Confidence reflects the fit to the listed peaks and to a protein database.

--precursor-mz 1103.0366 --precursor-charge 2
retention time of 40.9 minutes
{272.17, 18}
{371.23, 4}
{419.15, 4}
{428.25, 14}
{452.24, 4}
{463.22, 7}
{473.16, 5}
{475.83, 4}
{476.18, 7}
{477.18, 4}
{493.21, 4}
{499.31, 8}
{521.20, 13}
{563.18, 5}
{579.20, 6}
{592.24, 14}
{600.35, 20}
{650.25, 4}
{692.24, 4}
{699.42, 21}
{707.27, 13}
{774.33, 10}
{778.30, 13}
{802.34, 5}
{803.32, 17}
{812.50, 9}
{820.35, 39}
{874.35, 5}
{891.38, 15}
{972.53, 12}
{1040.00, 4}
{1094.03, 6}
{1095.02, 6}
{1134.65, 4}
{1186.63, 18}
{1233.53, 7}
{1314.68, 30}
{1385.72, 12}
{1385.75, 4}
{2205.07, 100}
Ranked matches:
1) GANDYADIAGADVC(cam)IVTAGVPR, 99%
Formula: C93H149N27O33S
Theoretical neutral mass: 2204.0532 Da
Share of listed intensity explained: 82%
Protein match: Malate dehydrogenase (mdh, B8GVT2)
Protein positions: 62-83
Taxon: Caulobacter vibrioides
Measured neutral mass: 2204.059 Da
Order not fixed by the main ion series: G1-Y5, G10-A11, D12-V13, P21-R22
Fragment ions: 272.17 y2+ | 371.23 y3+ | 428.25 y4+ | 499.31 y5+ | 600.35 y6+ | 699.42 y7+ | 812.50 y8+ | 972.53 y9+ | 1186.63 y11+ | 1314.68 y13+ | 1385.72 y14+ | 521.20 b5+ | 592.24 b6+ | 707.27 b7+ | 820.35 b8+ | 891.38 b9+ | 1233.53 b13+ | 802.34 b8-H2O+ | 803.32 b8-NH3+ | 874.35 b9-NH3+ | 1094.03 precursor-H2O++ | 2205.07 precursor+ | 463.22 internal YADI

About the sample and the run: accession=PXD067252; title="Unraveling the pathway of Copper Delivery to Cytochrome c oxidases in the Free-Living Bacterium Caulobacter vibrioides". Biological source: Caulobacter vibrioides NA1000. Conditions of this sample: strain: NA1000; material: whole cells. Proteins were proteolysed with trypsin. The data come from timsTOF Pro.